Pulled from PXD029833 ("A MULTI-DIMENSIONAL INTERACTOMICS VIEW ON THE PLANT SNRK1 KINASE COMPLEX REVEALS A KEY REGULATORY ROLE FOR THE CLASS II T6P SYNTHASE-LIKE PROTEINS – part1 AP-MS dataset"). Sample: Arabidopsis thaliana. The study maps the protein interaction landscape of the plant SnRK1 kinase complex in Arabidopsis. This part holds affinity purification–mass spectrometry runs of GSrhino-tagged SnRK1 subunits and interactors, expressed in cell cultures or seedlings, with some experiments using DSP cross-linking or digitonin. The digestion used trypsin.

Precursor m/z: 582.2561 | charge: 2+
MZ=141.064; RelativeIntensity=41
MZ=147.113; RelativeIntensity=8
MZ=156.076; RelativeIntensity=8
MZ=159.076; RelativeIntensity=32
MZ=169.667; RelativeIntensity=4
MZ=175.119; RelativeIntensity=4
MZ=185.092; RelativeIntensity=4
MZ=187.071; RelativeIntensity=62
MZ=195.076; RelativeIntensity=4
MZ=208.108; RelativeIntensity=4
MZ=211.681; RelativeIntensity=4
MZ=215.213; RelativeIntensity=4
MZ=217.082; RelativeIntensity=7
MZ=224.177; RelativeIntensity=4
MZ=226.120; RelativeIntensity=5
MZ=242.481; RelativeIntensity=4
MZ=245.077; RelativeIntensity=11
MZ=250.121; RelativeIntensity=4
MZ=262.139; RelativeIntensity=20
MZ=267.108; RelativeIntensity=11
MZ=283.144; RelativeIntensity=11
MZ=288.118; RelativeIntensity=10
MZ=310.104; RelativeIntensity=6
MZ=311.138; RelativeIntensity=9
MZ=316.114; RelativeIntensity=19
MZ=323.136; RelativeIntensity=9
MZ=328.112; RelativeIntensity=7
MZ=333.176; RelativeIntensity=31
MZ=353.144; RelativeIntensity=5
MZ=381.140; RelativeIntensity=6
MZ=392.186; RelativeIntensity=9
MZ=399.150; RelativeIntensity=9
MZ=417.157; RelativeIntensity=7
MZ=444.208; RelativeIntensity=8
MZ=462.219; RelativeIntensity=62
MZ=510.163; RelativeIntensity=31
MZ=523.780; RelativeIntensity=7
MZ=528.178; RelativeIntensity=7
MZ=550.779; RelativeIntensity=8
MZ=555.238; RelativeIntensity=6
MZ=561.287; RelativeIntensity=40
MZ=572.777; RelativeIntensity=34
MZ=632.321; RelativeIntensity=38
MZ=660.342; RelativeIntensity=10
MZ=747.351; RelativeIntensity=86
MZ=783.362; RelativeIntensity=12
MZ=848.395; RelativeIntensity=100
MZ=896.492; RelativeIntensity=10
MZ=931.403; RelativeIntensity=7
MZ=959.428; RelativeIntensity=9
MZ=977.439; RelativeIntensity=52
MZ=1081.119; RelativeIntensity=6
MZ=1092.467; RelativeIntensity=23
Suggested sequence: ADETDAVEADK (99%)
Formula: C46H74N12O23
Calculated mass: 1162.4990 Da
Error: -1.1 ppm
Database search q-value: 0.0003
Measured neutral mass: 1162.498 Da
Order not shown by the fragments: none
Ions assigned: 147.113 = y1, 262.139 = y2, 333.176 = y3, 462.219 = y4, 561.287 = y5, 632.321 = y6, 747.351 = y7, 848.395 = y8, 977.439 = y9, 1092.467 = y10, 187.071 = b2, 316.114 = b3, 417.157 = b4, 444.208 = y4-H2O, 959.428 = y9-H2O, 399.150 = b4-H2O, 159.076 = a2, 288.118 = a3, 217.082 = int. TD, 245.077 = int. DE